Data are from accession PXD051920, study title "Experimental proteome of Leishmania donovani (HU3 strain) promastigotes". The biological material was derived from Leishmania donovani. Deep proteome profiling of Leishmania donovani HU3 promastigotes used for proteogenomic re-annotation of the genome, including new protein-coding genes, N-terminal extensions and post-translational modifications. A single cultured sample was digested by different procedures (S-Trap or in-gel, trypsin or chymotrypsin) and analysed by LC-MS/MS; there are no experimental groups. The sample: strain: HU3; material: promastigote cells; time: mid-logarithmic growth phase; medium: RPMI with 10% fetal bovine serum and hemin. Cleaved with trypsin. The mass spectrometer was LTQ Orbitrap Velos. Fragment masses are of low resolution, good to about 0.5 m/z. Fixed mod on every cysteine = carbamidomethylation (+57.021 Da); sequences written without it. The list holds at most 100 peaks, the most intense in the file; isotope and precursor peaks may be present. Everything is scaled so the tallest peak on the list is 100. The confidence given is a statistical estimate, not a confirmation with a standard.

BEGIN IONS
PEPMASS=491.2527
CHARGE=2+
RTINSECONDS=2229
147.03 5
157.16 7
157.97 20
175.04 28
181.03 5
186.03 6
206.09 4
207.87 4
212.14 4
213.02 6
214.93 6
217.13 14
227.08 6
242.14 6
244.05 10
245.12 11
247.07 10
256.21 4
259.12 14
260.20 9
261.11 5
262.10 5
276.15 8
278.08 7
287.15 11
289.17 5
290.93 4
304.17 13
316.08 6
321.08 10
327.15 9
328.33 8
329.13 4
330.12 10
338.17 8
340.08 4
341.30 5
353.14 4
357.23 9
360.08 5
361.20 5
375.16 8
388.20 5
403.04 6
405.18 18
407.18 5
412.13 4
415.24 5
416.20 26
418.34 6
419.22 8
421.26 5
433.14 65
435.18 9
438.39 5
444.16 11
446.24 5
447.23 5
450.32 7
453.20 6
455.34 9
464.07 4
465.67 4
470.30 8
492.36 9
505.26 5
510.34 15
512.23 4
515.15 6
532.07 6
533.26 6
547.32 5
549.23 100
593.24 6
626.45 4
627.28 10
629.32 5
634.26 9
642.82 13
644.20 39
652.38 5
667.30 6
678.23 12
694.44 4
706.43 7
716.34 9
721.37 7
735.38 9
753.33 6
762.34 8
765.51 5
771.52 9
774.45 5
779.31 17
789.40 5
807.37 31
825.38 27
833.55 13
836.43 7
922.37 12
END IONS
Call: RFEPNYR, very strong
Mods: none
Elemental formula: C44H64N14O12
Calculated mass: 980.4828 Da
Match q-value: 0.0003
Measured neutral mass: 980.491 Da
Order not shown by the fragments: P4-N5
Interpreted peaks:
549.23 y4
433.14 b3
644.20 b5
807.37 b6
175.04 y1
825.38 y6
416.20 b3-NH3
405.18 a3
779.31 a6
304.17 b2
678.23 y5
287.15 b2-NH3
627.28 b5-NH3
321.08 y2-NH3
435.18 y3-NH3
338.17 y2
276.15 a2
415.24 b3-H2O
789.40 b6-H2O
512.23 b4-H2O